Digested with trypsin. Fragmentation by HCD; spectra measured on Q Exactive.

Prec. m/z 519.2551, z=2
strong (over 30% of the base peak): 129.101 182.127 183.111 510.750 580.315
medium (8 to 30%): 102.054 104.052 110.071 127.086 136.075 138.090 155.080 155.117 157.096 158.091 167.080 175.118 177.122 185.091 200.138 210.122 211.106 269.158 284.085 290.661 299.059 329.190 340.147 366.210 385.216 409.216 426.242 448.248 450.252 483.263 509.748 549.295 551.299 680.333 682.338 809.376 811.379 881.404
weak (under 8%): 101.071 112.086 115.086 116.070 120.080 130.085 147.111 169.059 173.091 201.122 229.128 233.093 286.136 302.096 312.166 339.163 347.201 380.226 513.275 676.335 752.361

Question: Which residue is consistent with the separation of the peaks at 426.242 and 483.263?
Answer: The gap comes to 57.021. The residue that fits is glycine (G), residue mass 57.021.

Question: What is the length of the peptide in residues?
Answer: Number of residues: 11.

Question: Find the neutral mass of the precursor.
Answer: 1036.496 Da, calculated as (m/z − 1.00728) × 2.

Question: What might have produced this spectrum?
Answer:
  GVEGDPGPPGR: 99%

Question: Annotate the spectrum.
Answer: 580.315 -> y6; 129.101 -> a2; 102.054 -> immonium E; 175.118 -> y1; 157.096 -> b2; 426.242 -> y4; 483.263 -> y5; 290.661 -> y6++; 158.091 -> y1-NH3; 284.085 -> internal-EGD-H2O; 329.190 -> y3; 881.404 -> y9; 409.216 -> y4-NH3; 302.096 -> internal-EGD; 112.086 -> immonium R-NH3; 312.166 -> y3-NH3; 752.361 -> y8; 286.136 -> b3

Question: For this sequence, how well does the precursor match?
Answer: Error +1.8 ppm vs. calculated m/z 519.2542.

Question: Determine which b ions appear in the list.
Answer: b2 and b3.